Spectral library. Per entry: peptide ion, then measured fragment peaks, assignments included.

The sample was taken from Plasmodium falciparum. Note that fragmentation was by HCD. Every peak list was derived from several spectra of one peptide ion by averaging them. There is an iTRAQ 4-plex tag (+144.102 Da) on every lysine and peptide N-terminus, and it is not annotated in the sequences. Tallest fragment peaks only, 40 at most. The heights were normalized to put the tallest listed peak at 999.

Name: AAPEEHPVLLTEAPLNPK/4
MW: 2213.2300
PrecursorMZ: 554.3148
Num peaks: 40
102.055 154 E immonium
110.072 166 H immonium
129.103 64
136.076 177
145.109 172 cleaved tag
169.134 97 internal PV-CO
175.120 69
183.150 273 internal PL-CO
194.638 141 y2++
197.129 112 internal PV
211.145 139 internal PL
216.146 61 b1
228.183 70
234.633 128
287.185 91 b2
291.216 709 y1
301.201 94
310.214 106 internal PVL
325.189 140 internal PLN
356.729 69 y5++
388.270 999 y2
390.196 369 b6++
404.301 67
438.723 151 b7++
474.260 315
484.303 58 y3-H2O
485.285 64 y3-NH3
488.258 510 b8++
502.314 198 y3
513.282 100 b4
530.803 95
544.800 528 b9++
601.342 173 b10++
615.398 56 y4
642.324 164 b5
642.862 317 b11-H2O++
707.383 101 b12-H2O++
716.388 102 b12++
751.391 65 a6
779.385 174 b6
Match probability: 0.99